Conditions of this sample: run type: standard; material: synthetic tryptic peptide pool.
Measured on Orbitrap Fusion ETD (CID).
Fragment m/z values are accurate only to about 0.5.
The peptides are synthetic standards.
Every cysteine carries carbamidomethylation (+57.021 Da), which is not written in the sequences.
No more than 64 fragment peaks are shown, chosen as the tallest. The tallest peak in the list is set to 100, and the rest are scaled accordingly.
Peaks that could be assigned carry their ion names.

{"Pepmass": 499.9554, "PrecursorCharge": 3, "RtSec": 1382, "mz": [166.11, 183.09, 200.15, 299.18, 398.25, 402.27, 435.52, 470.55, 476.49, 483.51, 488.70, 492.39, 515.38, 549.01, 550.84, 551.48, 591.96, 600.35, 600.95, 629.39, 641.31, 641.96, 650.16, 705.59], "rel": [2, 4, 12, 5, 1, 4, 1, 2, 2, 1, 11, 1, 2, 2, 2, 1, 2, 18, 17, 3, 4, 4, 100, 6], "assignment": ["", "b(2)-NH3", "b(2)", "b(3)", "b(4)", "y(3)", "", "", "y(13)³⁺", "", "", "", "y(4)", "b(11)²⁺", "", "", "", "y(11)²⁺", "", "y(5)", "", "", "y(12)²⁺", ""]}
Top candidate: AQVVKASGQNLNLR [fairly confident]
Chemical formula: C63H112N22O20 | Theoretical neutral mass: 1496.8423 Da | Precursor mass error: +1.4 ppm